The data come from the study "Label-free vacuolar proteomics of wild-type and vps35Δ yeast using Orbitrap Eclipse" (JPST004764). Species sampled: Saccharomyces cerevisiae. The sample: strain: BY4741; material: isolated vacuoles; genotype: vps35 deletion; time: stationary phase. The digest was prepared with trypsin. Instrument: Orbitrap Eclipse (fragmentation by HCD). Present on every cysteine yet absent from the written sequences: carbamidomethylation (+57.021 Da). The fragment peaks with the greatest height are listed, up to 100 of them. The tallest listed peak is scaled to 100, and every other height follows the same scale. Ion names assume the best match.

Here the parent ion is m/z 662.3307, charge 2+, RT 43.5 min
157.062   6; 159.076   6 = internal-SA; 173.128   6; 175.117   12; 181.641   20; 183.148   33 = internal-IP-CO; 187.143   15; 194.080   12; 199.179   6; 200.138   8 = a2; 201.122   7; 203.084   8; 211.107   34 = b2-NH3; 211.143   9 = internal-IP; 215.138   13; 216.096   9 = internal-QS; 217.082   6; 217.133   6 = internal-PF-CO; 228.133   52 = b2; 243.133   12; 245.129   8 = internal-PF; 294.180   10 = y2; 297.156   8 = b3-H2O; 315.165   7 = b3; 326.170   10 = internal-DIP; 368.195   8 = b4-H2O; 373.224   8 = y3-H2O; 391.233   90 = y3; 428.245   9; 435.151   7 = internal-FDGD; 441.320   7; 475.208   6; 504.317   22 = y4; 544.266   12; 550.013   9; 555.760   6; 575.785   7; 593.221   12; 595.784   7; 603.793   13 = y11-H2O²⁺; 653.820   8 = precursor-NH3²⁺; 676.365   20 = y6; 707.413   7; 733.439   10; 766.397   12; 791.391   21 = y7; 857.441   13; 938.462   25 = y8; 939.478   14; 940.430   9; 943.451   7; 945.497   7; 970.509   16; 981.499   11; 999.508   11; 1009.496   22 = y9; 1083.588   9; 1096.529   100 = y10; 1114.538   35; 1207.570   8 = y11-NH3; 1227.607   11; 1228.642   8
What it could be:
* VQSAFDGDIPFK, probability 0.99
PTMs: none
Chemical formula: C61H90N14O19
Theoretical neutral mass: 1322.6507 Da
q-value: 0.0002
Precursor neutral mass: 1322.647 Da
Order not fixed by the main ion series: V1-Q2, G7-D8, F11-K12